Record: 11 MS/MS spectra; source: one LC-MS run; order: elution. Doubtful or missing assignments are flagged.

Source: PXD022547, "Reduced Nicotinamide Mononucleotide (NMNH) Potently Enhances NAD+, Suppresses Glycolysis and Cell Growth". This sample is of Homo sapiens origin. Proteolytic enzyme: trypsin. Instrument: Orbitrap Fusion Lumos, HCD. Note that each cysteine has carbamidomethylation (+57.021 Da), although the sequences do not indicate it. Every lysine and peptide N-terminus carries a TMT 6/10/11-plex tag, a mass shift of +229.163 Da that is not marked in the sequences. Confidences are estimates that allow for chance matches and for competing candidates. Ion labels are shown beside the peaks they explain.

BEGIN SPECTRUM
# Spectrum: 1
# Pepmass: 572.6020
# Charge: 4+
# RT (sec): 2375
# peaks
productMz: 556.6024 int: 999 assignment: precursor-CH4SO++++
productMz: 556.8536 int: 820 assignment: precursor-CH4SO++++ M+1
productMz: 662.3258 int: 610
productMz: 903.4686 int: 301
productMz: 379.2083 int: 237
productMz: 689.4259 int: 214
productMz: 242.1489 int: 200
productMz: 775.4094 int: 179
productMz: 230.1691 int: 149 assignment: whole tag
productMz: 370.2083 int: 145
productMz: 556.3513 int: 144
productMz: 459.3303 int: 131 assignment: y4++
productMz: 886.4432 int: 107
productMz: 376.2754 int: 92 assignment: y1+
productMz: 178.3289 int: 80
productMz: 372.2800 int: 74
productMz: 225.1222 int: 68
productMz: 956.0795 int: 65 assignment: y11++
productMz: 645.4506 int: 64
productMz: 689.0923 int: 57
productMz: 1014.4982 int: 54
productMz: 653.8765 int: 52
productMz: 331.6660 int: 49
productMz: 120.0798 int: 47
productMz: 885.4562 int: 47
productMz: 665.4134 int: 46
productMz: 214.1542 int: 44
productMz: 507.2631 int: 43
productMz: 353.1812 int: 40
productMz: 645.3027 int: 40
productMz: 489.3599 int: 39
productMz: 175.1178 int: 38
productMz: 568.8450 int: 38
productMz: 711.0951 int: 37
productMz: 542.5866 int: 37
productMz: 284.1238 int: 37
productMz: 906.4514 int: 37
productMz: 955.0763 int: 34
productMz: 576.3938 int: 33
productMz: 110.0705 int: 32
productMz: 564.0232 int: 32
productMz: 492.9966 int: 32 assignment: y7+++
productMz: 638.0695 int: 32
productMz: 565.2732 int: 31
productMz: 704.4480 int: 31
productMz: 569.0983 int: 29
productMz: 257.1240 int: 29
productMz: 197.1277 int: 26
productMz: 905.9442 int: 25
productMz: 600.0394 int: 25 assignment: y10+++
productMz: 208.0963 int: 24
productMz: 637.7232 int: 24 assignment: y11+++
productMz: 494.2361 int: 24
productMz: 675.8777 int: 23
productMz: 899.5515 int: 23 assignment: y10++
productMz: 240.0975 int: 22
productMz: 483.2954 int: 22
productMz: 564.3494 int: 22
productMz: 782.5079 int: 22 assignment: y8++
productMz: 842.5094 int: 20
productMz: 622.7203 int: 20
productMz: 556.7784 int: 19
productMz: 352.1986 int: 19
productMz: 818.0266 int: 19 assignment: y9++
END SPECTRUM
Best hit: M[+15.9949]IYASSKDAIKK
Match confidence: 90%
Mass error: -0.2 ppm

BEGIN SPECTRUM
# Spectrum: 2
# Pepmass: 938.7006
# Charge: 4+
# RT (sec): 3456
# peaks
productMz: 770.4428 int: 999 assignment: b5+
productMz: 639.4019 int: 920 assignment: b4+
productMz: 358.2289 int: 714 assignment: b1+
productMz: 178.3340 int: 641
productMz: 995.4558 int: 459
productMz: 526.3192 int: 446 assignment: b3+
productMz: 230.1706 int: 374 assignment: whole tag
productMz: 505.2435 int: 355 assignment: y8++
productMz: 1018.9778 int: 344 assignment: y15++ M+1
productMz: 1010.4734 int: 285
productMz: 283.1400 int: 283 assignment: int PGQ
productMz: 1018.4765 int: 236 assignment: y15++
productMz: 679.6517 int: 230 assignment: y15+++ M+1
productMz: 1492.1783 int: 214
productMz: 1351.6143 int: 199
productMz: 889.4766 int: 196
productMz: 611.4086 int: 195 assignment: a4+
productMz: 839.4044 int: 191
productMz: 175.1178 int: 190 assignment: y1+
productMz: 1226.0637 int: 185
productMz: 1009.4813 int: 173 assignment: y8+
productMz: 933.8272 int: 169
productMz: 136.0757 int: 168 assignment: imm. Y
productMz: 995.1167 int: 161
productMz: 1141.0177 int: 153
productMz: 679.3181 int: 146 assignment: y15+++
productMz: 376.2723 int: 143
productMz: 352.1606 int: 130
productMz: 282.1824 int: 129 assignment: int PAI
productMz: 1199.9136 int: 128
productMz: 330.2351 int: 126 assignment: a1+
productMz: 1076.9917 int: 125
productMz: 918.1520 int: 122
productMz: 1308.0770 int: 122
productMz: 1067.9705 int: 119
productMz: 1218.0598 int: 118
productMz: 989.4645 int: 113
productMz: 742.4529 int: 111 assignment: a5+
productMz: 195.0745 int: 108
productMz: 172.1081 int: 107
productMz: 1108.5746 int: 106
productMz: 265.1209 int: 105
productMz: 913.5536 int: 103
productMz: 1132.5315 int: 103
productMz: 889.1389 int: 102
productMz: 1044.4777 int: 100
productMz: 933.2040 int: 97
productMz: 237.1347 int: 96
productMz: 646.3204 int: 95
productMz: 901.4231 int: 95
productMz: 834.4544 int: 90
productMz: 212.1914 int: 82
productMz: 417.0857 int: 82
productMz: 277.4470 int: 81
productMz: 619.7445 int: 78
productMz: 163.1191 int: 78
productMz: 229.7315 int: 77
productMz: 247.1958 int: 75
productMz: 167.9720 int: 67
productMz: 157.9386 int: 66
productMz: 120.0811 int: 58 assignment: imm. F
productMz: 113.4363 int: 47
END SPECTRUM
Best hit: QPAIMPGQSYGLEDGSCSYKDFSESRNNR
Match confidence: 90%
Mass error: -1.0 ppm | From protein: Heterogeneous nuclear ribonucleoprotein L (HNRNPL, P14866) | Position in protein: 456-484 | Species: Homo sapiens

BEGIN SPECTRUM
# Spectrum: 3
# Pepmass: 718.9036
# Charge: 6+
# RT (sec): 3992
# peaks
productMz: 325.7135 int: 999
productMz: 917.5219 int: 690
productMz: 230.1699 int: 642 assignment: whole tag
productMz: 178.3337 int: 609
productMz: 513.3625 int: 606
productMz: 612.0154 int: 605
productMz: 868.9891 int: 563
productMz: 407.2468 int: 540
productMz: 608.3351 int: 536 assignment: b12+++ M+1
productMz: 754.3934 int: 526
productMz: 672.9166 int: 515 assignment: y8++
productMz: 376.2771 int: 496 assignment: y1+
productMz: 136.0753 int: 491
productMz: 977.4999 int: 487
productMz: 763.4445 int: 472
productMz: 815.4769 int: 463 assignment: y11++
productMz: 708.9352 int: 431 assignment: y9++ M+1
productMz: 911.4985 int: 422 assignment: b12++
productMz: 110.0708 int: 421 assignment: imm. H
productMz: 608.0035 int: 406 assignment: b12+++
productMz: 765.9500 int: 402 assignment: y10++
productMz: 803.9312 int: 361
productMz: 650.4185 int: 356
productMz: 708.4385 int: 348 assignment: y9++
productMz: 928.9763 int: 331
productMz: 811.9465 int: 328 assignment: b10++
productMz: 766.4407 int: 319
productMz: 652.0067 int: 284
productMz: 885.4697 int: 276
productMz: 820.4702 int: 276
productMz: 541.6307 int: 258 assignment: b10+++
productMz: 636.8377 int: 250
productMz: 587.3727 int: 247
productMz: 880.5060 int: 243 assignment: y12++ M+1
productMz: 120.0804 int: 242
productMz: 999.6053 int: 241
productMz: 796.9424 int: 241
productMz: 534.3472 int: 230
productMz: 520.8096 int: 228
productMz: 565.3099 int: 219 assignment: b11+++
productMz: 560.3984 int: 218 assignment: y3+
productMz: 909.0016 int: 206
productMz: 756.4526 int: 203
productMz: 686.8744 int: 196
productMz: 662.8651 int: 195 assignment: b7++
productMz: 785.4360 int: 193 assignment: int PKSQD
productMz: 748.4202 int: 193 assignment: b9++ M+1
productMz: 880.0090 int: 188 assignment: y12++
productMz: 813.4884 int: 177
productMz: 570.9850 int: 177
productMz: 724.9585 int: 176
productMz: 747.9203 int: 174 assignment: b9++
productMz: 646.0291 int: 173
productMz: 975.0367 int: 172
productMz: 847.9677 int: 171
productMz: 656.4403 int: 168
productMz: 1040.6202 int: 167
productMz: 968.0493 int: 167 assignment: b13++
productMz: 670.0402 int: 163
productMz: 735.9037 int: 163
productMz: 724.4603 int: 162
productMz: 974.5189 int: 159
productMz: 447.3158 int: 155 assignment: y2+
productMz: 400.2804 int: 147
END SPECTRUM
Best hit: NHEEEVKGLQAQIASSGLTVEVDAPKSQDLAK
Match confidence: 90%
Mass error: -0.1 ppm | From protein: Keratin, type I cytoskeletal 18 (KRT18, P05783) | Position in protein: 216-247 | Species: Homo sapiens

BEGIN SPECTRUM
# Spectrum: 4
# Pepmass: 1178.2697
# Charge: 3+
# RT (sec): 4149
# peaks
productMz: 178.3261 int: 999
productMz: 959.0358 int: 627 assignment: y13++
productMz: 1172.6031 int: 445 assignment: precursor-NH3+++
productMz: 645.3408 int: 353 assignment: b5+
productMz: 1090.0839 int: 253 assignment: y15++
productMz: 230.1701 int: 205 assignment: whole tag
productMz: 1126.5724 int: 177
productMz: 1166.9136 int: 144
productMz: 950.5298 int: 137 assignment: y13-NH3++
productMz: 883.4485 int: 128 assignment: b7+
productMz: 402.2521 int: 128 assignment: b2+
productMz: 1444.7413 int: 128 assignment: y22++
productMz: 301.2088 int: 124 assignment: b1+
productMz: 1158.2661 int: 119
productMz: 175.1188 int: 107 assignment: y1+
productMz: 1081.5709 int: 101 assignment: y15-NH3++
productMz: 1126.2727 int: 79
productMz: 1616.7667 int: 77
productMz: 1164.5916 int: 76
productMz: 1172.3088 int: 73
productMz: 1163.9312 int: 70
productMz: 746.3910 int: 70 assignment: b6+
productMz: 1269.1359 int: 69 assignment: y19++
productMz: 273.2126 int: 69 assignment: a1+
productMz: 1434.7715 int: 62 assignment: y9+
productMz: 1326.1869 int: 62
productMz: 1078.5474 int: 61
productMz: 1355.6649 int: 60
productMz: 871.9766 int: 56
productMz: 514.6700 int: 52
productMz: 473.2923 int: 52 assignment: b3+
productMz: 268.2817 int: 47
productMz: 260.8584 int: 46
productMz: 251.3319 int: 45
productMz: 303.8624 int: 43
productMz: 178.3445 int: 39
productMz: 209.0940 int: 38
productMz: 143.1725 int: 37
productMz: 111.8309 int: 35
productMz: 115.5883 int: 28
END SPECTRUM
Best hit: ATAGDTHLGGEDFDNRLVNHFVEEFKR
Match confidence: 90%
Mass error: -0.8 ppm | From protein: Heat shock 70 kDa protein 1A (HSPA1A, P0DMV8) | Position in protein: 221-247 | Species: Homo sapiens

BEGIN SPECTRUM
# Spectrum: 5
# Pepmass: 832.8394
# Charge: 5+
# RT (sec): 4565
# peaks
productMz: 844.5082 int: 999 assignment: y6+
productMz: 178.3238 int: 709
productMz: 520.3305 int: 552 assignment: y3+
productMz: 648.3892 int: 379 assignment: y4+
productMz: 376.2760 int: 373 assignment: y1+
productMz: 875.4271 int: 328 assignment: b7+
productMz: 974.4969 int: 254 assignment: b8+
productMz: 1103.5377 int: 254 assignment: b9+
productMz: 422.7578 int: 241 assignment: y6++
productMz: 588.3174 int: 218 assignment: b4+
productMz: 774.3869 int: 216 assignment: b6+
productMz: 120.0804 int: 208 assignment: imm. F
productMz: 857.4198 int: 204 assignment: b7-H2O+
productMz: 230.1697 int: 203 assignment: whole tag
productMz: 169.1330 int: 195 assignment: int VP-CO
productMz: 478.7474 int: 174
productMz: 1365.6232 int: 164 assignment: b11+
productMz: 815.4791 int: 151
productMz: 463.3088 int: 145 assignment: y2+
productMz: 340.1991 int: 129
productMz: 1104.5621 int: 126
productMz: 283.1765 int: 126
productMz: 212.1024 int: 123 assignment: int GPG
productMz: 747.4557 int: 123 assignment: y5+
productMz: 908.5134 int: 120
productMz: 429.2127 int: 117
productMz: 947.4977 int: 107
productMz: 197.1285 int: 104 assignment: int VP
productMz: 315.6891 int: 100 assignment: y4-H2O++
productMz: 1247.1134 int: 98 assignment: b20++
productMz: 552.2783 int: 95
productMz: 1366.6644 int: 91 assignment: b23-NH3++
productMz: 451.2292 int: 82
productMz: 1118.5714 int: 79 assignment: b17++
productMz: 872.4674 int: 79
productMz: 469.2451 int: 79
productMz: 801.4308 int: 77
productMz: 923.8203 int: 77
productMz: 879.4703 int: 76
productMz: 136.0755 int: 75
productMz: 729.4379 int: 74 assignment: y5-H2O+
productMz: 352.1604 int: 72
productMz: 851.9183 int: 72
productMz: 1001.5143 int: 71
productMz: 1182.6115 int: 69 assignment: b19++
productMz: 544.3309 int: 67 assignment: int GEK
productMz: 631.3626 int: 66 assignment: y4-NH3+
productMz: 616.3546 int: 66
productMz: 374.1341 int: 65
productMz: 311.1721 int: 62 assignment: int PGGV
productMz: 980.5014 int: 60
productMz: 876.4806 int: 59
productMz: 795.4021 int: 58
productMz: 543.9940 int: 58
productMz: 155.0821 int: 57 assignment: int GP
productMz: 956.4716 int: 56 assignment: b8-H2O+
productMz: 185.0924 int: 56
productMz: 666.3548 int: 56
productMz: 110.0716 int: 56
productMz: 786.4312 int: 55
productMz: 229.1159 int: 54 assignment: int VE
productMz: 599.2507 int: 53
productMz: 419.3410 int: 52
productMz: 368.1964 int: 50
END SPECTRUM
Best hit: SVGDGETVEFDVVEGEKGAEAANVTGPGGVPVQGSK
Match confidence: 90%
Mass error: +1.8 ppm | From protein: Y-box-binding protein 1 (YBX1, P67809) | Position in protein: 102-137 | Species: Homo sapiens

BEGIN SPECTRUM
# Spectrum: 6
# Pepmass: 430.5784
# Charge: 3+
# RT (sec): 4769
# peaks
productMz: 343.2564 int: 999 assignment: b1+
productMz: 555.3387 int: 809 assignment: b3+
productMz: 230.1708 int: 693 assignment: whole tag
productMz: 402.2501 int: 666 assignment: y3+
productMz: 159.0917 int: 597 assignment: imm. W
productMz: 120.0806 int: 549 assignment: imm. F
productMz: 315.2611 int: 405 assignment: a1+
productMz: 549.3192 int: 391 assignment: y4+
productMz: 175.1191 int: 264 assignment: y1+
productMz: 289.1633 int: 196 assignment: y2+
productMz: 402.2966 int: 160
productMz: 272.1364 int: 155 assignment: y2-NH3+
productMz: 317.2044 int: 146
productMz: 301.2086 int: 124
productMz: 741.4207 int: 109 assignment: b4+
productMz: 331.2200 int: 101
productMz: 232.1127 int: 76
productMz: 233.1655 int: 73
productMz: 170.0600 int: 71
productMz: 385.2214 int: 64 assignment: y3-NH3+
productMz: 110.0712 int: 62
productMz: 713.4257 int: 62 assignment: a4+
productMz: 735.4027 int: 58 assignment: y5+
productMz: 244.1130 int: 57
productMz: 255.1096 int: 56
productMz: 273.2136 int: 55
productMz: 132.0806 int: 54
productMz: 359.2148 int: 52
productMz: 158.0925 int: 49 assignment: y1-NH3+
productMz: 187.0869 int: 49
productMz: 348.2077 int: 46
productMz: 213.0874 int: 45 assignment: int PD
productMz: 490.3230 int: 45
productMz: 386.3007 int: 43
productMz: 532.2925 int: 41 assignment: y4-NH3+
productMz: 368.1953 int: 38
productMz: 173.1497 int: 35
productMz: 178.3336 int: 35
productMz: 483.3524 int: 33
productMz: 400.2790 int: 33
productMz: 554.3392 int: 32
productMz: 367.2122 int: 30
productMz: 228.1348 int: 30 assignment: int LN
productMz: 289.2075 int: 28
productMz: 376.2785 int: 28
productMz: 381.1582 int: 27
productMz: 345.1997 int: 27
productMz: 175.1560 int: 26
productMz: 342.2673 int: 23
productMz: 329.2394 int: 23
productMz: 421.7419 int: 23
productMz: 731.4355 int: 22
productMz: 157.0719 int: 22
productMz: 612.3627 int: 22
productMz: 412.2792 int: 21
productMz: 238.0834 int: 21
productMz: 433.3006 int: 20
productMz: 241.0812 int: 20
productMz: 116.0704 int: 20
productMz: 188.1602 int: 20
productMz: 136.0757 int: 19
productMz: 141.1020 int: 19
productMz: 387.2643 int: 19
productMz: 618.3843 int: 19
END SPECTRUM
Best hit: IPDWFLNR
Match confidence: 99%
Mass error: +0.2 ppm | From protein: Small ribosomal subunit protein uS13 (RPS18, P62269) | Position in protein: 79-86 | Species: Homo sapiens

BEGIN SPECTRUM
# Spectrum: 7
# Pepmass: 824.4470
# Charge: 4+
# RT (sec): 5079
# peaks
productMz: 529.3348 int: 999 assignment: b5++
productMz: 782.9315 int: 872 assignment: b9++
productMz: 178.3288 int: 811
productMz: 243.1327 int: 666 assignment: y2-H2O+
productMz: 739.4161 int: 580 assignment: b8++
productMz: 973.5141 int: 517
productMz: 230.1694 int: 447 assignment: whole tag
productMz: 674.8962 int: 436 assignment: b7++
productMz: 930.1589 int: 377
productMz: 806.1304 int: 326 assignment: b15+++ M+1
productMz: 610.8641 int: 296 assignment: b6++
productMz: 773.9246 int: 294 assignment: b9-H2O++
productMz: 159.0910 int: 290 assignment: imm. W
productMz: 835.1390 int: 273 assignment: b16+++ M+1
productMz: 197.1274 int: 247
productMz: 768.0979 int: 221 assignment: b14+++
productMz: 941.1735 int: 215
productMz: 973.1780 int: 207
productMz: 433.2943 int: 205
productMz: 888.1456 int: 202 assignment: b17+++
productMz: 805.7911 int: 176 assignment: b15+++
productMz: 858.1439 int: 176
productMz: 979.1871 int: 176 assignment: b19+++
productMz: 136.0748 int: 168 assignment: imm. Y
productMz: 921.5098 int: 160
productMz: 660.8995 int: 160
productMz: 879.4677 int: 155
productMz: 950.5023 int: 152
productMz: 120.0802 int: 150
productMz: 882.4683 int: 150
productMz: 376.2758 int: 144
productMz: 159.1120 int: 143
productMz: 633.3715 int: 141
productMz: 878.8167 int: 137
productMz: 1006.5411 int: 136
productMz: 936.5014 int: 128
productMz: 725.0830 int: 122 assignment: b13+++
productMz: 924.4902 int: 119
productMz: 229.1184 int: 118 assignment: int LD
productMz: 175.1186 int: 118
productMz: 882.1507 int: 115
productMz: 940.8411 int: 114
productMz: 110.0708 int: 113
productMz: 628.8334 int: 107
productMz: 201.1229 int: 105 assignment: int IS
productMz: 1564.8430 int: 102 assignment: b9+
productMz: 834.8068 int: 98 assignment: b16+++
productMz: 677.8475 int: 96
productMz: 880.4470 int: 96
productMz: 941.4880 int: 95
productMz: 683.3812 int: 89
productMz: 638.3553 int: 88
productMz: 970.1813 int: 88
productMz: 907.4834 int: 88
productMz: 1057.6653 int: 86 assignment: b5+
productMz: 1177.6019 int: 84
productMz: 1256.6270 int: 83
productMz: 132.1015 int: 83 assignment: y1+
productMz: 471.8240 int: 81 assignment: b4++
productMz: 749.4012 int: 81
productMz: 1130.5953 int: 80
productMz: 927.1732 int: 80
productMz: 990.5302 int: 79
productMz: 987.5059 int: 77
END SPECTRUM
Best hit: ELKLDYQESPPGKEISCWSVEL
Match confidence: 90%
Mass error: +3.8 ppm | From protein: Inter-alpha-trypsin inhibitor heavy chain H4 (ITIH4, Q3T052) | Position in protein: 895-916 | Species: Bos taurus

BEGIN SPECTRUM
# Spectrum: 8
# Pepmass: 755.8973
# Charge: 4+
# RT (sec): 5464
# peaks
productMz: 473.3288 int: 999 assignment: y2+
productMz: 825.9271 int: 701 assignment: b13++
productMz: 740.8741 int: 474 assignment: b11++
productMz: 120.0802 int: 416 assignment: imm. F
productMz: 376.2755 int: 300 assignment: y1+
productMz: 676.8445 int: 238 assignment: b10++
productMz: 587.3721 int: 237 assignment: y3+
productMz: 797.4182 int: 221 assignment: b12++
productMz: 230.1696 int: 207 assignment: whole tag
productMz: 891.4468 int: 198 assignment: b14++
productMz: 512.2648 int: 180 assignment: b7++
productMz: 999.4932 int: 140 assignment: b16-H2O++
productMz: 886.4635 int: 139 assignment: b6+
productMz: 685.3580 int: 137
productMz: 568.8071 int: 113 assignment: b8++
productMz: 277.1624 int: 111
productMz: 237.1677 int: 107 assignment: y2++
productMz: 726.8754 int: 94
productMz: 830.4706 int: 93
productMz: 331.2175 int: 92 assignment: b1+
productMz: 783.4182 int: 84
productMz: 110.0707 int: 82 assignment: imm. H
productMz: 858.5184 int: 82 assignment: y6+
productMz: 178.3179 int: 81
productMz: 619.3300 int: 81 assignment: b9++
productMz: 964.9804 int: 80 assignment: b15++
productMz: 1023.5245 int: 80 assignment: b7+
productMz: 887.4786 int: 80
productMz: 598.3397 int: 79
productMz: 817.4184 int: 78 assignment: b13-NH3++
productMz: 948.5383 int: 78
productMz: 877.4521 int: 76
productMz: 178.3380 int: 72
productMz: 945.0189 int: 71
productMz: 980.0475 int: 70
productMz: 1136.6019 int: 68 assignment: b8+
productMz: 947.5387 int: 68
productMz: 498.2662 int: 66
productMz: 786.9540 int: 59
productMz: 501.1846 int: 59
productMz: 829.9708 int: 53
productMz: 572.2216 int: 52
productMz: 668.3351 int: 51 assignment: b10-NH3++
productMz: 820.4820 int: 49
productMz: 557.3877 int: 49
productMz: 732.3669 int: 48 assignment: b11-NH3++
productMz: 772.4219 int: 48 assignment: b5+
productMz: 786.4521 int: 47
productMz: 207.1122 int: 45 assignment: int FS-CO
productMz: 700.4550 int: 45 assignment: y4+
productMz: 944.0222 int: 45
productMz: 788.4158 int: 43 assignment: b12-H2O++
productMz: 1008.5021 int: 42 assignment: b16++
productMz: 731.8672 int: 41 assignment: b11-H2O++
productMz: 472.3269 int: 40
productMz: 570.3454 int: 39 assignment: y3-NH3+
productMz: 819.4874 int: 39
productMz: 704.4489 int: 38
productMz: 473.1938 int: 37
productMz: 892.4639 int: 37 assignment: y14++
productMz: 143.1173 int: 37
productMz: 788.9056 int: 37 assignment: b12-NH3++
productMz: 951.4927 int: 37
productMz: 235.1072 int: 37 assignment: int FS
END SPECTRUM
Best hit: TPGTWNHITDQIGMFSFTGLNPK
Match confidence: 99%
Mass error: -1.0 ppm | From protein: Aspartate aminotransferase, cytoplasmic (GOT1, P17174) | Position in protein: 347-369 | Species: Homo sapiens

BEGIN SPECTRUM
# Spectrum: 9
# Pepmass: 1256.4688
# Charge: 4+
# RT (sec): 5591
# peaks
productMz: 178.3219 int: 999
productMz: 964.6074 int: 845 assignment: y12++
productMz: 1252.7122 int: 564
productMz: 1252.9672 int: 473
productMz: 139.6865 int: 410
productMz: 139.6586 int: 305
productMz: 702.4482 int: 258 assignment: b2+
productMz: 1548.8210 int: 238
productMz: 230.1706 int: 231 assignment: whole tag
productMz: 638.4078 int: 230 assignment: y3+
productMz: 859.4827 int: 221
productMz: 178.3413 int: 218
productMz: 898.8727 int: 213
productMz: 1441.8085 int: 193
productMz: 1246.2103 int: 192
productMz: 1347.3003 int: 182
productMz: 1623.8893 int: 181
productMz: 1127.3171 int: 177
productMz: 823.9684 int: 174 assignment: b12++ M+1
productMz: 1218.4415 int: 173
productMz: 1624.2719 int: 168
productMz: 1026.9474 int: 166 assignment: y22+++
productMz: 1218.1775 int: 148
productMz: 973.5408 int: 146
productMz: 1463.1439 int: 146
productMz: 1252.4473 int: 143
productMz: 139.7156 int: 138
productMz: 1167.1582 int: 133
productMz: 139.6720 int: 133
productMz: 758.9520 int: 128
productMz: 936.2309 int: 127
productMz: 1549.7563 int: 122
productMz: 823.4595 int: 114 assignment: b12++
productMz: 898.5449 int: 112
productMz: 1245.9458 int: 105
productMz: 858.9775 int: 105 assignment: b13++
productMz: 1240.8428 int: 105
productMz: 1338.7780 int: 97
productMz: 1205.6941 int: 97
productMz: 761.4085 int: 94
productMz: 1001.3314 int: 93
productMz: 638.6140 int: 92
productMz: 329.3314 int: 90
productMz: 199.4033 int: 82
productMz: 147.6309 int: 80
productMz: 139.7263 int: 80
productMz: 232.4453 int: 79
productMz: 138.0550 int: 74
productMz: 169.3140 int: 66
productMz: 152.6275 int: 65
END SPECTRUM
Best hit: KDGNASGTTLLEALDCILPPTRPTDKPLRLPLQDVYK
Match confidence: 60%

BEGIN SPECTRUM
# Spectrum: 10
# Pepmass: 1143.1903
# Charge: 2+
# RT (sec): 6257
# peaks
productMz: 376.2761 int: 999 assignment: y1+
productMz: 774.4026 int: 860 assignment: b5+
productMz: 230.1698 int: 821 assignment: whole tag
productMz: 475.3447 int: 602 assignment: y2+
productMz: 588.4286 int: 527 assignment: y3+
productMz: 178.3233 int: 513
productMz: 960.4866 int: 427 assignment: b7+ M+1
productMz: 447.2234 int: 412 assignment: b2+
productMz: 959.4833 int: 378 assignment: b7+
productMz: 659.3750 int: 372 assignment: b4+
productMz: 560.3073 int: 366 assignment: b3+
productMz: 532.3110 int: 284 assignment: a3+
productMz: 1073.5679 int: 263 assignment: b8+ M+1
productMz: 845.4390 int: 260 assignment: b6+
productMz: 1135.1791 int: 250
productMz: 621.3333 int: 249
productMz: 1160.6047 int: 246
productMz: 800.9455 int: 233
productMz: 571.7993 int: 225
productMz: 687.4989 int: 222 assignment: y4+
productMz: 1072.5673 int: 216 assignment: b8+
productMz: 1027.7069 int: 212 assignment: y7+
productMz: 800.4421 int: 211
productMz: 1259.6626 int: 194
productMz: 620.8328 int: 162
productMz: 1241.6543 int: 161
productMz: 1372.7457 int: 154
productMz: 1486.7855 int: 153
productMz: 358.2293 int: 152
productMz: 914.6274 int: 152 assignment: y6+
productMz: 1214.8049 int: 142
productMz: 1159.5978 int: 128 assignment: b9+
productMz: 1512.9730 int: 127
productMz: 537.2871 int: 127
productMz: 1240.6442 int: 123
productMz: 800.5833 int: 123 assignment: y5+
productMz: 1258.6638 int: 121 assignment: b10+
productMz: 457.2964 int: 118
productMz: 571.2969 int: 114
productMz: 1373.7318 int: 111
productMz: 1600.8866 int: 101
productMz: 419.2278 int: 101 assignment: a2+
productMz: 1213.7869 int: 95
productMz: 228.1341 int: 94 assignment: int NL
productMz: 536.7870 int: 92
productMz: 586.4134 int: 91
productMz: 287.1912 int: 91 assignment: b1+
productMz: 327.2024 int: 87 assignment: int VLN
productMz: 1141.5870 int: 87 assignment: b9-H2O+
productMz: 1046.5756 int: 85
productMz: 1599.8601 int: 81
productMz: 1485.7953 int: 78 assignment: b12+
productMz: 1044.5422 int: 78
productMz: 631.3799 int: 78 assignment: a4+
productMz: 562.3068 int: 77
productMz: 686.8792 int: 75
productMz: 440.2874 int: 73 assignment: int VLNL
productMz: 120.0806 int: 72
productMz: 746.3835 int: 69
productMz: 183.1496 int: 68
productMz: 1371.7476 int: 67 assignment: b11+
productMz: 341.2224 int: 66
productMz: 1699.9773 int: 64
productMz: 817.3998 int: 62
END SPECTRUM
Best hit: GCIVDANLSVLNLVIVK
Match confidence: 99%
Mass error: +2.9 ppm | From protein: Small ribosomal subunit protein eS6 (RPS6, P62753) | Position in protein: 99-115 | Species: Homo sapiens

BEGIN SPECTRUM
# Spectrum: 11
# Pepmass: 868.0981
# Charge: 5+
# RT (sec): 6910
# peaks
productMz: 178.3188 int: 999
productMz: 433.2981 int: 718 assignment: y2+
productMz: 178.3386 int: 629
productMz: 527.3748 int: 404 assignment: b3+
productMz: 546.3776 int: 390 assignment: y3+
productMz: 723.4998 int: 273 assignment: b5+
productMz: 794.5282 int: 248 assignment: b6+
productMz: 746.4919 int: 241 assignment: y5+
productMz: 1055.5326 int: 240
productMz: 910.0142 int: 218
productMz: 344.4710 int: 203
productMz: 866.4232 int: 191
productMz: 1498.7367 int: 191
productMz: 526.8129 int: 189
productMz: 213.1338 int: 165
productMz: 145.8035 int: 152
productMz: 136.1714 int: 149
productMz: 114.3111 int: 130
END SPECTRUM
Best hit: LIAPVAEEEATVPNNKITVVGVGQVGMACAISILGK
Match confidence: 60%